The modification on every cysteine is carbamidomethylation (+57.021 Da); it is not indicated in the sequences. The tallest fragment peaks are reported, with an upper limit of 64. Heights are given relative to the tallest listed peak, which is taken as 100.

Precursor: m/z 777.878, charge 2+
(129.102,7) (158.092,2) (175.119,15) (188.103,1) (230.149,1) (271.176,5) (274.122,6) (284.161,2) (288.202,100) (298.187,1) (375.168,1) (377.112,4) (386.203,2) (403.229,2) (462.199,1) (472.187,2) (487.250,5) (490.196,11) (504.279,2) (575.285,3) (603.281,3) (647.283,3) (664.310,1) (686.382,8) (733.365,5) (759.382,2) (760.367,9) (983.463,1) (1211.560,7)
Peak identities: 983.463 y8 | 1211.560 y10 +PM | 129.102 y1-H2O | 230.149 y2-H2O | 188.103 a2
Sequence: NTKPMTTFQEETK
ID confidence: 0.60
Other possibilities: something else (confidence 0.40)
Precursor neutral mass: 1553.741 Da

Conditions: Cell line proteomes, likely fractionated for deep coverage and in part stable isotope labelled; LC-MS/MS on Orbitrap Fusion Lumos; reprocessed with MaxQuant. The proteins underwent trypsin digestion. Tandem mass spectra were obtained on Orbitrap Fusion Lumos.